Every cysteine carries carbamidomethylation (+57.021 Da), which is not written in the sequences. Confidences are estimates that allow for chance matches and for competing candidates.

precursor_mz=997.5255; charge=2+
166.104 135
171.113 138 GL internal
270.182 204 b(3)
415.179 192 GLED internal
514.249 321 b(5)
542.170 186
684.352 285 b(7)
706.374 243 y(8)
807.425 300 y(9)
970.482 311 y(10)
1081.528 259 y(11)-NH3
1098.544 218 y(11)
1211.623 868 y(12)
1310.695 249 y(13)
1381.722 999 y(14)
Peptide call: VGLEDVAVLQYTGGTTGVSK [high, 90%]
Formula: C87H144N22O31; Calculated monoisotopic mass: 1993.0368 Da; Mass error: -0.2 ppm; Intensity explained: 93%; Cleavages seen: 9 of 19; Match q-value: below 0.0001; Source protein: Long-chain-fatty-acid--CoA ligase (fadD2, Q9HYU3); Protein positions: 204-223; Protein's organism: Pseudomonas aeruginosa; Order taken from the database: V1-L3, E4-D5, G13-K20

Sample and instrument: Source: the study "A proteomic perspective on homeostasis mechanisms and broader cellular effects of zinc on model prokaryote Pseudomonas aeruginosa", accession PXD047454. Material from Pseudomonas aeruginosa PAO1 was analysed. Cell pellets lysed in HEPES/SDS, benzonase, DTT/iodoacetamide, magnetic bead (SP3-like) clean-up, trypsin digestion; C18 nanoLC 240-min gradient on Q Exactive, DDA top10 and DIA 24 m/z windows. Recorded for this sample: material: cells; medium: M9 minimal medium; time: 16 h (mid-log phase). Digest: trypsin. The mass spectrometer was Q Exactive.